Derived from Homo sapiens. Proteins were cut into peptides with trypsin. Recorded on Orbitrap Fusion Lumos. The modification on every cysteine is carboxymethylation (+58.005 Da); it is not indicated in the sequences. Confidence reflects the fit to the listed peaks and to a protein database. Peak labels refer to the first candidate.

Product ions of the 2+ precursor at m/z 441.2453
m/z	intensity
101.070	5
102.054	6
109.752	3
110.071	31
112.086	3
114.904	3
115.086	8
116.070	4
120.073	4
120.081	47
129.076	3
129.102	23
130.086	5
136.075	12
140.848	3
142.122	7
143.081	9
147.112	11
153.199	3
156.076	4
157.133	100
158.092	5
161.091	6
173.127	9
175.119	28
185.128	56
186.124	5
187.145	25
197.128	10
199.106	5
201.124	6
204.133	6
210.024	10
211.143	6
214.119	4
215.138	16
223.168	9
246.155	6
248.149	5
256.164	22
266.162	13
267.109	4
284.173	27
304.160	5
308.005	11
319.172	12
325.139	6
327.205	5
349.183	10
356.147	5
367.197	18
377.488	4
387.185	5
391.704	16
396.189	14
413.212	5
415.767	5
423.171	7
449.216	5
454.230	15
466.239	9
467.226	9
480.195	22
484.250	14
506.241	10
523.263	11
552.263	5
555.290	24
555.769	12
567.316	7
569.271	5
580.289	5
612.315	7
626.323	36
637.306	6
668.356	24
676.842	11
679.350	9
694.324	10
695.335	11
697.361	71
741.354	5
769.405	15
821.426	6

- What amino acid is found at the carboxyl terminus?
  Lysine, symbol K.

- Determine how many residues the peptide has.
  The peptide has 9 residues.

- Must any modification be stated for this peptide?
  No modification to report.

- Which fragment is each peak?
  147.112 y1, 284.173 y2, 413.212 y3, 484.250 y4, 555.290 y5, 626.323 y6, 697.361 y7, 349.183 y7^2+, 185.128 b2, 256.164 b3, 327.205 b4, 129.102 y1-H2O, 130.086 y1-NH3, 266.162 y2-H2O, 396.189 y3-NH3, 466.239 y4-H2O, 467.226 y4-NH3, 679.350 y7-H2O, 157.133 a2, 115.086 internal AA-CO, 143.081 internal AA, 214.119 internal AAA, 267.109 internal EH, 102.054 immonium E, 110.071 immonium H

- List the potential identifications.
  ALAAAAEHK (prob. 99%)

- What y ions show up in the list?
  y1, y2, y3, y4, y5, y6 and y7.

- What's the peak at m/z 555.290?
  m/z 555.290, ion y5, the last 5 residues (AAEHK), charge 1+.

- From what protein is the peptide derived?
  Sperm equatorial segment protein 1 (SPESP1, Q6UW49), residues 266 to 274.